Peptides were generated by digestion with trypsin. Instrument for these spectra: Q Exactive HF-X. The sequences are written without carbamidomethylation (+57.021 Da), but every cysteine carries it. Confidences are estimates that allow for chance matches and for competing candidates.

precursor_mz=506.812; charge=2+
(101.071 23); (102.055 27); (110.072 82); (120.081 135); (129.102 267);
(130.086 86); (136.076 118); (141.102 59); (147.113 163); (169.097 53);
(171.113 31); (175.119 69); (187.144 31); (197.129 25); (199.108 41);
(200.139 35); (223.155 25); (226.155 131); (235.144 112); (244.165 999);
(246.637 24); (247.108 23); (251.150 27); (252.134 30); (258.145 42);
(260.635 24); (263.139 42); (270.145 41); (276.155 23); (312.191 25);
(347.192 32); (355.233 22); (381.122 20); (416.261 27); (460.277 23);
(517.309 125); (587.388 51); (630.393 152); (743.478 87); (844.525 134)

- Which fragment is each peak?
  y1 +R (175.119); y4 +VAA (416.261); y5 +T (517.309); y6 +L (630.393); y7 +L (743.478); y8 +T (844.525); b2 +AP (169.097); b3 +T (270.145); b3-H2O (252.134); a2 (141.102); internal PTL (312.191)

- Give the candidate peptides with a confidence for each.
  APTLLTVAAR
Confidence: 0.99

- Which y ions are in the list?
  y1, y4, y5, y6, y7 and y8.

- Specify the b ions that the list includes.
  b2 and b3.